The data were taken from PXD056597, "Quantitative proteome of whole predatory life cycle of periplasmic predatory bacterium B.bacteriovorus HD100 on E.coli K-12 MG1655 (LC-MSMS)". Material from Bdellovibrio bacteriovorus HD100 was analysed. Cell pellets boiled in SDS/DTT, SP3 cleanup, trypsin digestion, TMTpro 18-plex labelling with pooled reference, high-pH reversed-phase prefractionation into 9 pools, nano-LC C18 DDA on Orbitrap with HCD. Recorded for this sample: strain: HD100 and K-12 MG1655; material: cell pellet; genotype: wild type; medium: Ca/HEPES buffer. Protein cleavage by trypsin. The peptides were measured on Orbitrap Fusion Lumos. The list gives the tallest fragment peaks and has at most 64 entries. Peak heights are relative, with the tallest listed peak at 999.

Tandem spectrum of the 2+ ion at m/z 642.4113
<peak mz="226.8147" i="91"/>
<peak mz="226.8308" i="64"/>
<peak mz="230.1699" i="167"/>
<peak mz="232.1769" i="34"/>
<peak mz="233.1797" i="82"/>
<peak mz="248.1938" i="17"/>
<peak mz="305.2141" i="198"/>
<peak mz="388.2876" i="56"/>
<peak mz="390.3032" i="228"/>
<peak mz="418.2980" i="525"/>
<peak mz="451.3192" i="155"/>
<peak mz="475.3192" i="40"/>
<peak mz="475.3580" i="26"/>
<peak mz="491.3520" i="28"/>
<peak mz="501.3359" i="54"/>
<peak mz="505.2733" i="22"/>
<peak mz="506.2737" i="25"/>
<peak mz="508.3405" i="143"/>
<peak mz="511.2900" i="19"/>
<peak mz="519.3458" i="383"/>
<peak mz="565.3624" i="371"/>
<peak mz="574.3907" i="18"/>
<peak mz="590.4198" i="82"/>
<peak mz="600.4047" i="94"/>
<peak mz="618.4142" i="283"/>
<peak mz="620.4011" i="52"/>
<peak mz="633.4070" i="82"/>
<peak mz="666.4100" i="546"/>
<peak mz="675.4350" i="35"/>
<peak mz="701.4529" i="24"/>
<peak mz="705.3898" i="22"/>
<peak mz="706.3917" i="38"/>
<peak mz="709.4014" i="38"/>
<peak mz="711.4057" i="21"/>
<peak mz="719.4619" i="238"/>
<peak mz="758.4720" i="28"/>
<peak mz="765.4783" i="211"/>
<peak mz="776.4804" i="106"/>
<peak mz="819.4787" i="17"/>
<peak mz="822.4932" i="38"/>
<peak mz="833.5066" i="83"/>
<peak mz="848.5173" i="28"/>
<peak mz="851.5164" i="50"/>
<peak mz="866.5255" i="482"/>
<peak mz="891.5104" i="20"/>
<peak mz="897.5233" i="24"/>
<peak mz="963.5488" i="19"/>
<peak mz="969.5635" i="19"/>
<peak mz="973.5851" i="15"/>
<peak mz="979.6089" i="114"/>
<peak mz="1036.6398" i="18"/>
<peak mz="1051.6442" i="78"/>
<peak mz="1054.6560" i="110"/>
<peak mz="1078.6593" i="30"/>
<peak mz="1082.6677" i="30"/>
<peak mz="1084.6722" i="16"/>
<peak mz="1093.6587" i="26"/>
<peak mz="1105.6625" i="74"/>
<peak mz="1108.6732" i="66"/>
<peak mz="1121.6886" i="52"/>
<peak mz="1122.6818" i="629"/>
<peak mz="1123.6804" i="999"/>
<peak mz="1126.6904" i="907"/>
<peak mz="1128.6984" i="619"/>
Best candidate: (+304.21)-LTVTGGK(+304.21)
Match confidence: very high, 99%
Lower-ranked matches: none
PTMs: a TMTpro tag on the N-terminus and a TMTpro tag on K7
Chemical formula: C45[13C]14H104N10[15N]4O16
Bonds covered: 6 of 6
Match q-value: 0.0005
Measured neutral mass: 1282.808 Da
Order not shown by the fragments: none
Identified fragments:
- 305.2141: tag ion
- 390.3032: a(1)+
- 418.2980: b(1)+
- 451.3192: y(1)+
- 491.3520: a(2)+
- 501.3359: b(2)-H2O+
- 508.3405: y(2)+
- 519.3458: b(2)+
- 565.3624: y(3)+
- 590.4198: a(3)+
- 600.4047: b(3)-H2O+
- 618.4142: b(3)+
- 633.4070: precursor-H2O++
- 666.4100: y(4)+
- 701.4529: b(4)-H2O+
- 719.4619: b(4)+
- 758.4720: b(5)-H2O+
- 765.4783: y(5)+
- 776.4804: b(5)+
- 833.5066: b(6)+
- 848.5173: y(6)-H2O+
- 866.5255: y(6)+